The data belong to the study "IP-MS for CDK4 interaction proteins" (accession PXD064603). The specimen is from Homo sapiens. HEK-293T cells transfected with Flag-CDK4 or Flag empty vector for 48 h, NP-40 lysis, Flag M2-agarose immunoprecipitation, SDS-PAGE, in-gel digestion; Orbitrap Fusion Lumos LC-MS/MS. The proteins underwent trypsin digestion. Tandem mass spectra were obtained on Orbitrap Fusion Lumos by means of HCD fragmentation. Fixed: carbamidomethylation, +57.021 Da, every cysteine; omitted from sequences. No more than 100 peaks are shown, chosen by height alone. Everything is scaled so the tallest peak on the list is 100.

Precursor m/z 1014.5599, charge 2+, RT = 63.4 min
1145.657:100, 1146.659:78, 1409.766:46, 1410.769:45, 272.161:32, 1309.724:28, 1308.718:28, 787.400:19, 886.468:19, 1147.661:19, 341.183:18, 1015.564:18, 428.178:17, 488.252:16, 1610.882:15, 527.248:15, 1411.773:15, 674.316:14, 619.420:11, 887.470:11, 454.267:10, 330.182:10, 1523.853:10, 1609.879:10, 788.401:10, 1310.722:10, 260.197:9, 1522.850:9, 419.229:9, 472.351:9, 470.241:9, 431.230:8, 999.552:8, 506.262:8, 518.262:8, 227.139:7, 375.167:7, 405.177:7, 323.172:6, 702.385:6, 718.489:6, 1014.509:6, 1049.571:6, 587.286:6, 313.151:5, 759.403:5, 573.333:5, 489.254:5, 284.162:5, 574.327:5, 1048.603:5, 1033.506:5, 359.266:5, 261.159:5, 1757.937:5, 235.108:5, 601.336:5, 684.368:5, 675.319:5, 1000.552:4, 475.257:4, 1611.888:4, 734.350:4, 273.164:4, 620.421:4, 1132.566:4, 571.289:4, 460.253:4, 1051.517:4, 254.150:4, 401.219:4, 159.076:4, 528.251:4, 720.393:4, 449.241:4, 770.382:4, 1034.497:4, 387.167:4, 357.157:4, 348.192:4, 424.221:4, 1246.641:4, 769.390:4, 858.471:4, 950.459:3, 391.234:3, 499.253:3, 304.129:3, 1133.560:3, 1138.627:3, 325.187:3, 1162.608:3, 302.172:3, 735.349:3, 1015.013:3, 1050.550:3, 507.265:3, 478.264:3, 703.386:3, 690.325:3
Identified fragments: 260.197 [y2 +IK], 359.266 [y3 +V], 472.351 [y4 +L], 619.420 [y5 +F], 718.489 [y6 +V], 1048.603 [y9 +SQD], 1145.657 [y10 +P], 573.333 [y10(2+)], 1308.718 [y11 +Y], 1409.766 [y12 +T], 1522.850 [y13 +I], 1609.879 [y14 +S], 159.076 [b2 +SA], 272.161 [b3 +I], 419.229 [b4 +F], 506.262 [b5 +S], 720.393 [b7 +IT], 254.150 [b3-H2O], 401.219 [b4-H2O], 488.252 [b5-H2O], 601.336 [b6-H2O], 702.385 [b7-H2O], 391.234 [a4], 478.264 [a5], 235.108 [int. FS], 261.159 [int. IF], 284.162 [int. SIT-H2O], 302.172 [int. SIT], 313.151 [int. PSQ], 330.182 [int. IFS-H2O], 348.192 [int. IFS], 428.178 [int. PSQD], 449.241 [int. FSIT], 475.257 [int. ITYP], 527.248 [int. PSQDV], 674.316 [int. PSQDVF], 273.164 [b3 13C], 489.254 [b5-H2O 13C], 507.265 [b5 13C], 528.251 [int. PSQDV 13C], 620.421 [y5 13C], 675.319 [int. PSQDVF 13C], 703.386 [b7-H2O 13C], 1146.659 [y10 13C], 1147.661 [y10 13C2], 1309.724 [y11 13C], 1310.722 [y11 13C2], 1410.769 [y12 13C], 1411.773 [y12 13C2], 1523.853 [y13 13C], 1610.882 [y14 13C], 1611.888 [y14 13C2]
Rank 1: SAIFSITYPSQDVFLVIK - 99%
PTMs: none | Molecular formula: C97H150N20O27 | Calculated monoisotopic mass: 2027.0979 Da | Precursor error: +3.6 ppm | Share of listed intensity explained: 70% | Bond coverage: 13 of 17 | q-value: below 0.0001 | Source protein: Dedicator of cytokinesis protein 7 (DOCK7, Q96N67) | Protein positions: 328-345 | Taxon: Homo sapiens